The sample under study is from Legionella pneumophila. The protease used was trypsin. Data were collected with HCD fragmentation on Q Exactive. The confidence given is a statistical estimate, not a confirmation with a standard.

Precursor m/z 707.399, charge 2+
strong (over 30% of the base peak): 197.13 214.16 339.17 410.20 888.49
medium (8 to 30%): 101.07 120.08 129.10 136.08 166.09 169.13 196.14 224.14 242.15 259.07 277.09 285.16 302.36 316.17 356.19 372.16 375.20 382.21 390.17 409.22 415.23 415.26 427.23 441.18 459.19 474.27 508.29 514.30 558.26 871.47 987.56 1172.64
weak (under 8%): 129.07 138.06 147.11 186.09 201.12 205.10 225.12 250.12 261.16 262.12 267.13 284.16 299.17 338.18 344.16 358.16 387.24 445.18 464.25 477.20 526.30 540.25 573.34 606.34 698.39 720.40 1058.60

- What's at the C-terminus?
  Lysine (K).

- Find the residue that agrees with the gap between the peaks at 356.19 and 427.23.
  The difference is 71.04, which corresponds to alanine (A), residue mass 71.04.

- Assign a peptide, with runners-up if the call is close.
  #1 QINAVPAFVVNNK | 99%

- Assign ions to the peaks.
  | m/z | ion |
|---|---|
| 147.11 | y1 |
| 261.16 | y2 |
| 375.20 | y3 |
| 474.27 | y4 |
| 573.34 | y5 |
| 720.40 | y6 |
| 888.49 | y8 |
| 987.56 | y9 |
| 1058.60 | y10 |
| 1172.64 | y11 |
| 242.15 | b2 |
| 356.19 | b3 |
| 427.23 | b4 |
| 526.30 | b5 |
| 129.10 | y1-18 |
| 871.47 | y8-17 |
| 224.14 | b2-18 |
| 225.12 | b2-17 |
| 338.18 | b3-18 |
| 339.17 | b3-17 |
| 409.22 | b4-18 |
| 410.20 | b4-17 |
| 508.29 | b5-18 |
| 101.07 | a1 |
| 214.16 | a2 |
| 698.39 | precursor-18^2 |
| 169.13 | VP-28 internal |
| 186.09 | NA internal |
| 197.13 | VP internal |
| 285.16 | NAV internal |
| 299.17 | INA internal |
| 316.17 | PAF internal |
| 382.21 | NAVP internal |
| 415.23 | VPAF internal |
| 514.30 | PAFVV internal |
| 120.08 | F immonium |

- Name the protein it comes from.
  Thiol:disulfide interchange protein DsbA (dsbA, P50024), residues 166 to 178; the same sequence is also encoded elsewhere (other genes: 5).

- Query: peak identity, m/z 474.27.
  At m/z 474.27 the ion is y4, which denotes the last 4 residues (VNNK), charge 1+.

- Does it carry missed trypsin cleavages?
  Missed sites: 0.

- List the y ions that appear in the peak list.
  y1, y2, y3, y4, y5, y6, y8, y9, y10 and y11.